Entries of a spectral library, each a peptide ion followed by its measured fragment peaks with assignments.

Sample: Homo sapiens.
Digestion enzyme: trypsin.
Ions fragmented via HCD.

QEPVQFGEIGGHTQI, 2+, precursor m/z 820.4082
120.0810 41 F immonium
129.0656 16
129.1023 43
130.0500 8
136.0753 15
147.1125 14
147.3160 10
150.7712 9
155.0810 11
158.1805 10
169.1333 100
175.1187 10
178.0533 14
183.1123 11
187.0711 10
195.0764 22
197.1283 40
199.1800 9
201.1234 18
210.0254 9
212.1026 25
213.0863 12
214.1541 11
225.7909 52
228.1333 9 internal IGG
229.1191 9
230.1129 65 a2
240.0975 33 b2-H2O
241.0813 9 b2-NH3
242.1501 10 y2-H2O
258.1082 36 b2
264.9814 8
276.1329 9
302.5039 8
325.1860 61 internal PVQ
326.1694 11 internal EPV
338.1343 16 b3-NH3
409.2058 9
410.1647 9
430.4949 8
436.2198 12 b4-H2O
437.2027 16 b4-NH3
454.2271 10 b4
472.2565 10 internal PVQF
498.2672 15 y4
564.2775 11 b5-H2O
594.2974 12 y6-H2O
612.3083 33 y6
638.9856 11
652.3056 9
725.3923 18 y7
845.4371 16
893.4482 11 y9-H2O
894.4342 9 y9-NH3
911.4601 27 y9
940.3875 9
1040.5099 10 y10-H2O
1058.5239 26 y10
1151.5411 11
1169.5624 10 y11-NH3
1170.5618 13 y11-NH3 isotope
1283.6849 13
1382.6924 16 y13
P(correct): 99%